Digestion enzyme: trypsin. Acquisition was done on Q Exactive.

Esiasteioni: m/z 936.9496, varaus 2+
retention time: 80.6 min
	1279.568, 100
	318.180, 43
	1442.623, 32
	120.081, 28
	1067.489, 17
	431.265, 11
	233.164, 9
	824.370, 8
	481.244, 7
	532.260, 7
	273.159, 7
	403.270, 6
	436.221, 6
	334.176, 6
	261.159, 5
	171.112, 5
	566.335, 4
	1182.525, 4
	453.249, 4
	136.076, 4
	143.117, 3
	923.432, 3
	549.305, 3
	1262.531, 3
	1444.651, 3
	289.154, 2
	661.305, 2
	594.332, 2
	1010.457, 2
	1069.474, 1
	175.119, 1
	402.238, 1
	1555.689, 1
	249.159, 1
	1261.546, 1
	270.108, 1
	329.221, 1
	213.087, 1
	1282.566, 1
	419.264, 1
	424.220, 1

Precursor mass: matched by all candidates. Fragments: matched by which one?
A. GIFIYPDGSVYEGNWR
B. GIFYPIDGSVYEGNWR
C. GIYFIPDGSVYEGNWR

(A)

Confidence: very strong
Fragment ions: 120.081 = immonium F | 136.076 = immonium Y | 143.117 = a2 | 171.112 = b2 | 175.119 = y1 | 213.087 = int PD | 233.164 = int IF-CO | 261.159 = int IF | 270.108 = int PDG | 318.180 = b3 | 403.270 = a4 | 424.220 = int FIY | 431.265 = b4 | 532.260 = y4 | 566.335 = a5 | 594.332 = b5 | 661.305 = y5 | 824.370 = y6 | 923.432 = y7 | 1010.457 = y8 | 1067.489 = y9 | 1182.525 = y10 | 1261.546 = y11-H2O | 1262.531 = y11-NH3 | 1279.568 = y11 | 1442.623 = y12 | 1555.689 = y13